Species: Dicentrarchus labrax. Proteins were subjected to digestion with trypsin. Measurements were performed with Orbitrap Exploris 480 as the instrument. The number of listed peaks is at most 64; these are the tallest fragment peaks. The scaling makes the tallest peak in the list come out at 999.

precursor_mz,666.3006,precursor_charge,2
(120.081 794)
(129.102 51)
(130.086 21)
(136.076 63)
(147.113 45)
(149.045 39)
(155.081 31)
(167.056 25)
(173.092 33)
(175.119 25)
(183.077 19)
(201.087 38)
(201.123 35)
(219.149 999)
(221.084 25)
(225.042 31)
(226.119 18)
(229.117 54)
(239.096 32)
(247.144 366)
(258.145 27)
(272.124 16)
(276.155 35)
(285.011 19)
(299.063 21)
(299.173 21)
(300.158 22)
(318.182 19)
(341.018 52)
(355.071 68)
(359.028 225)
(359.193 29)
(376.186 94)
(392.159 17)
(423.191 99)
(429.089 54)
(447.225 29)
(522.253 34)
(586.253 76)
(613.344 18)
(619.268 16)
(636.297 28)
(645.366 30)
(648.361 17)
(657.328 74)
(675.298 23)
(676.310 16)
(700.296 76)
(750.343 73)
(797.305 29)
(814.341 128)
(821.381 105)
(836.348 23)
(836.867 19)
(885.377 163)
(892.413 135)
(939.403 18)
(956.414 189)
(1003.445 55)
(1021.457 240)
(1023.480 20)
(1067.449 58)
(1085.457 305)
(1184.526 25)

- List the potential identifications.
  1. FVEAANNYM[+15.9949]EK: secure

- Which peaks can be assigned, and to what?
  147.11: y(1); 276.16: y(2); 423.19: y(3); 586.25: y(4); 700.30: y(5); 814.34: y(6); 885.38: y(7); 956.41: y(8); 1085.46: y(9); 1184.53: y(10); 247.14: b(2); 376.19: b(3); 447.23: b(4); 129.10: y(1)-H2O; 130.09: y(1)-NH3; 258.15: y(2)-H2O; 359.19: y(3)-CH4SO; 522.25: y(4)-CH4SO; 636.30: y(5)-CH4SO; 750.34: y(6)-CH4SO; 821.38: y(7)-CH4SO; 892.41: y(8)-CH4SO; 1021.46: y(9)-CH4SO; 1067.45: y(9)-H2O; 219.15: a(2); 173.09: int. EA-CO; 183.08: int. EA-H2O; 201.09: int. EA; 201.12: int. VE-CO; 229.12: int. VE; 272.12: int. EAA; 300.16: int. VEA; 392.16: int. NNY; 120.08: imm. F; 136.08: imm. Y

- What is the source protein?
  Vitellogenin domain-containing protein (apobb.1, A0A8C4GX89), residues 1195 to 1205.

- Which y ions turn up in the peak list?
  y1, y2, y3, y4, y5, y6, y7, y8, y9 and y10.

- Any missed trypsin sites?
  It has none.

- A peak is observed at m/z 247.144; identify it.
  The ion b(2) gives the peak at m/z 247.144; it corresponds to the first 2 residues (FV), charge 1+.